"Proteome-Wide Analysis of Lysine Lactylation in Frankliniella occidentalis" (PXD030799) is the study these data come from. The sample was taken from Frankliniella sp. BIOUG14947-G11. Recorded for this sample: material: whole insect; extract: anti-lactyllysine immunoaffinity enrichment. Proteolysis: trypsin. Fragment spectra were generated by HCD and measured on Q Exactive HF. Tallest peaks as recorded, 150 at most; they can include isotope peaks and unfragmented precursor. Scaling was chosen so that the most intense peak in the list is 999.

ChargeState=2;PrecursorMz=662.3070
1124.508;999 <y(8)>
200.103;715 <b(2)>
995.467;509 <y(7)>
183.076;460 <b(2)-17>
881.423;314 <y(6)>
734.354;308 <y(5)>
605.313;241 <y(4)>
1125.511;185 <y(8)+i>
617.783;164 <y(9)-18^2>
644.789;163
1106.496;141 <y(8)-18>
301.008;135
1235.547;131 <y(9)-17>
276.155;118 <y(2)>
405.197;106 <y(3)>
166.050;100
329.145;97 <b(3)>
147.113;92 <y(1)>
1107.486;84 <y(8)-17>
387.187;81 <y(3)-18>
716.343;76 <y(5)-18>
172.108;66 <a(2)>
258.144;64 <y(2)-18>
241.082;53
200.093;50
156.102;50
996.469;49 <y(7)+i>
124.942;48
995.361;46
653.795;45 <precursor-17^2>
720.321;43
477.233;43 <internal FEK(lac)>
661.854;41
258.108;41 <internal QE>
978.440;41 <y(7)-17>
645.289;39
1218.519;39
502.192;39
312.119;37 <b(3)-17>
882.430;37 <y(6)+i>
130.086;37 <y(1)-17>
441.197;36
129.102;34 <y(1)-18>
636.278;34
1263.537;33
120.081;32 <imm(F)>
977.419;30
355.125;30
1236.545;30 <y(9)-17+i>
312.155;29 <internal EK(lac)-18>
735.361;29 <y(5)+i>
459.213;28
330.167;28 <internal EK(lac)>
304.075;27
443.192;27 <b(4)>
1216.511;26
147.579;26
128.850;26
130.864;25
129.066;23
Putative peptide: AQENFEK(lac)EEK
Est. probability: 90%
Mods: lactylation on K7
Formula: C56H86N14O23
Calculated monoisotopic mass: 1322.5990 Da
Precursor error: +0.3 ppm
Explained intensity: 82%
Bond coverage: 8 of 9
Precursor neutral mass: 1322.599 Da